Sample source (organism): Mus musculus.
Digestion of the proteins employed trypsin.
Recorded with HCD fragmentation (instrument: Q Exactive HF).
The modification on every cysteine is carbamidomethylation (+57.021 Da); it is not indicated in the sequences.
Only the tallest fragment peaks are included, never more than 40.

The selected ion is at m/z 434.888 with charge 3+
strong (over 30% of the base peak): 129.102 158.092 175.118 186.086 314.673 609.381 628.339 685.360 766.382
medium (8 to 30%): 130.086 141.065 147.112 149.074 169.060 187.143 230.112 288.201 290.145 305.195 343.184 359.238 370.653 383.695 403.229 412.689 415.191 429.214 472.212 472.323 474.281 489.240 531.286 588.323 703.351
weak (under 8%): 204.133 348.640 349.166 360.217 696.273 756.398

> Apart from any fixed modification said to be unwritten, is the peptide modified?
No.

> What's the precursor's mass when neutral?
1301.642 Da, found by subtracting 1.00728 from the m/z and multiplying the difference by 3.

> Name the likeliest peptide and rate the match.
- REEGKDNWIR (0.99)

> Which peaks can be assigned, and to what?
175.118 = y1, 288.201 = y2, 474.281 = y3, 588.323 = y4, 703.351 = y5, 415.191 = b3, 472.212 = b4, 158.092 = y1-NH3, 349.166 = b6-H2O(2+), 429.214 = p-NH3(3+)
Likely also present: NAGPQIDR (2+, m/z 435.72): 186.086 = b2, 290.145 = y2, 403.229 = y3, 531.286 = y4, 628.339 = y5, 685.360 = y6, 756.398 = y7